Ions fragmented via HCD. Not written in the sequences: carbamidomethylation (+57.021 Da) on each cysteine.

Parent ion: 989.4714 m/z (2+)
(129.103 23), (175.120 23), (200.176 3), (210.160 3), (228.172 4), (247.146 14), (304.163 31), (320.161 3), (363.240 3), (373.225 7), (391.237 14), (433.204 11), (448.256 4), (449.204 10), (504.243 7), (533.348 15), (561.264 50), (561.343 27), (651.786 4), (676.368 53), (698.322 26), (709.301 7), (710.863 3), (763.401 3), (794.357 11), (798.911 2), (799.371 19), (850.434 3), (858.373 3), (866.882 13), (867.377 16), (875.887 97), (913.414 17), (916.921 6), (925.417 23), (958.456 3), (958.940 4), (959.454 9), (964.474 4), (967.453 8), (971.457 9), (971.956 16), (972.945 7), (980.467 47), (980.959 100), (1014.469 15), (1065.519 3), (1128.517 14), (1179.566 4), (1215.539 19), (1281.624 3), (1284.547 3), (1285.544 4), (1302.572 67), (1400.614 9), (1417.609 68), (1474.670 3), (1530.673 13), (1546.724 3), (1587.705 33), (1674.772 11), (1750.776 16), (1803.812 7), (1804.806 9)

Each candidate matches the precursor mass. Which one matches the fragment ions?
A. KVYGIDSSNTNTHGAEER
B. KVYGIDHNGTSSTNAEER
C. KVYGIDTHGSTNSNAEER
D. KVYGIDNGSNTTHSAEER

A = KVYGIDSSNTNTHGAEER. The number of matched b and y ions is 33 for A, 22 for B, 22 for C and 22 for D.

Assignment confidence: 0.99
Assigned peaks: 175.120: y1+, 304.163: y2+, 433.204: y3+, 504.243: y4+, 561.264: y5+, 698.322: y6+, 799.371: y7+, 913.414: y8+, 1014.469: y9+, 1128.517: y10+, 1215.539: y11+, 1302.572: y12+, 651.786: y12++, 1417.609: y13+, 709.301: y13++, 1530.673: y14+, 1587.705: y15+, 794.357: y15++, 1750.776: y16+, 875.887: y16++, 925.417: y17++, 228.172: b2+, 391.237: b3+, 448.256: b4+, 561.343: b5+, 676.368: b6+, 763.401: b7+, 850.434: b8+, 964.474: b9+, 1065.519: b10+, 1179.566: b11+, 1674.772: b16+, 1803.812: b17+, 1284.547: y12-H2O+, 1285.544: y12-NH3+, 866.882: y16-H2O++, 867.377: y16-NH3++, 916.921: y17-NH3++, 210.160: b2-H2O+, 373.225: b3-H2O+, 200.176: a2+, 363.240: a3+, 533.348: a5+, 980.467: parent-H2O++, 980.959: parent-NH3++, 320.161: VYG internal, 449.204: YGID internal, 1804.806: b17+ M+1